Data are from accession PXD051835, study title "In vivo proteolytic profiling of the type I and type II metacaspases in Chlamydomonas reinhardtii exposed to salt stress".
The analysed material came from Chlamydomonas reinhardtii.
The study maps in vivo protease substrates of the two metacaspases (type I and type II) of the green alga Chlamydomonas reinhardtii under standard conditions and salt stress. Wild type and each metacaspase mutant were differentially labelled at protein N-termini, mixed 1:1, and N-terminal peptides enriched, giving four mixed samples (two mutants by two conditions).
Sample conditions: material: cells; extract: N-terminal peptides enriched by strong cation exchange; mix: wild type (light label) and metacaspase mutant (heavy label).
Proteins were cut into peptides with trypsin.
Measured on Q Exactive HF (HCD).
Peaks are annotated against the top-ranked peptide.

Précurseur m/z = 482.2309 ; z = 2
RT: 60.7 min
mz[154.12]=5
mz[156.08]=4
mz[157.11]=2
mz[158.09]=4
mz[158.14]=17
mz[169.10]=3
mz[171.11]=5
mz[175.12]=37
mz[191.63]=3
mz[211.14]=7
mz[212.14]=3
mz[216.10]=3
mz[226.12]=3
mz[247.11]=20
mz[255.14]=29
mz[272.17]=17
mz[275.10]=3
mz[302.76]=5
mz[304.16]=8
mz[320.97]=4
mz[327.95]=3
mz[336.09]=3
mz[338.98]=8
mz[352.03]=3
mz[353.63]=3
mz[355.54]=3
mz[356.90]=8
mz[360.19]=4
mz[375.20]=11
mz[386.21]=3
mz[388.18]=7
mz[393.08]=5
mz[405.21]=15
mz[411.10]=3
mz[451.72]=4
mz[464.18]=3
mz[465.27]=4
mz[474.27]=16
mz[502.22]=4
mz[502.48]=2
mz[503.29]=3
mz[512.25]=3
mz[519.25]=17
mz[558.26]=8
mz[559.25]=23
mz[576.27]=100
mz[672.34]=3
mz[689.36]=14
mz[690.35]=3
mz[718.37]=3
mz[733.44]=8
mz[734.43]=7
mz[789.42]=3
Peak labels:
- y1 +R, 175.12
- y2 +E, 304.16
- y3 +T, 405.21
- y4 +N, 519.25
- y5 +G, 576.27
- y6 +L, 689.36
- b2 +[-17.0265]-QY, 275.10
- b3 +L, 388.18
- b5 +GN, 559.25
- y1-H2O, 157.11
- y1-NH3, 158.09
- y4-NH3, 502.22
- y5-H2O, 558.26
- y6-NH3, 672.34
- a2, 247.11
- a3, 360.19
- int. LG, 171.11
- int. NT, 216.10
Match: [-17.0265]-QYLGNTER, probability 0.99
PTMs: cyclisation to pyroglutamate on the N-terminus
Molecular formula: C41H62N12O15
Monoisotopic mass: 962.4458 Da
Explained intensity: 57%
Bonds covered: 6 of 7
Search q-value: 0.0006
Source protein: BZIP domain-containing protein (CHLRE_16g653300v5, A0A2K3CSZ7)
Protein positions: 537-544